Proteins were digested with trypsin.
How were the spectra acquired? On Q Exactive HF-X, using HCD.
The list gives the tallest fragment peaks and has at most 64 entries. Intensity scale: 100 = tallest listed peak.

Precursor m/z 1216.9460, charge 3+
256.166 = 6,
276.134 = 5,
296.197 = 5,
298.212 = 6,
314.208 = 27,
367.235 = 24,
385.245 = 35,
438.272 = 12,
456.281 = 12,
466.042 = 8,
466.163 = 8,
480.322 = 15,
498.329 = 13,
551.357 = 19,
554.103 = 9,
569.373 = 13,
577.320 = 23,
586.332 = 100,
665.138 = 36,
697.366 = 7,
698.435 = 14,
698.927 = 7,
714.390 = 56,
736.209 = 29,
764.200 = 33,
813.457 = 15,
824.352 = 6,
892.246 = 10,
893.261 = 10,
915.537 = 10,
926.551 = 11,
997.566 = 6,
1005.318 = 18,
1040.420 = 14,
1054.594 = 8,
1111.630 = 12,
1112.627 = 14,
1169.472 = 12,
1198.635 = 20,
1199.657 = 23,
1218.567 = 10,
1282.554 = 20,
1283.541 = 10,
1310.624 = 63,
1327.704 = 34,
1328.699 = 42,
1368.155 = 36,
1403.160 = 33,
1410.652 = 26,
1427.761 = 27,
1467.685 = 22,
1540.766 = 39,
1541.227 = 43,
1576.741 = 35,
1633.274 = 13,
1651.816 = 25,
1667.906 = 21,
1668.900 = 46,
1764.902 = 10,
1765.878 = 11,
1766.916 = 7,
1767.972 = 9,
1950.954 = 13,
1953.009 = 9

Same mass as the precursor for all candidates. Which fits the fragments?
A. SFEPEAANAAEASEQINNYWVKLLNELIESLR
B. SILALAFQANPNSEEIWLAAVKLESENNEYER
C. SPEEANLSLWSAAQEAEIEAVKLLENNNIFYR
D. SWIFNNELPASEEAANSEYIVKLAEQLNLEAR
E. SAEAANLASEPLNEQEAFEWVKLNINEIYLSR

Option B.

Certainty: confident
Peak annotations:
| m/z | ion |
|---|---|
| 256.166 | internal ALA |
| 296.197 | b3-H2O+ |
| 298.212 | internal ILA |
| 314.208 | b3+ |
| 367.235 | b4-H2O+ |
| 385.245 | b4+ |
| 480.322 | b5-H2O+ |
| 498.329 | b5+ |
| 551.357 | b6-H2O+ |
| 569.373 | b6+ |
| 698.435 | b7-H2O+ |
| 824.352 | y6+ |
| 915.537 | b9+ |
| 1040.420 | y8+ |
| 1169.472 | y9+ |
| 1282.554 | y10+ |
| 1310.624 | y22++ |
| 1327.704 | b13+ |
| 1328.699 | b13+ iso1 |
| 1403.160 | y24++ |
| 1410.652 | y11+ |
| 1651.816 | y14+ |
| 1764.902 | y15+ |
| 1950.954 | y16+ |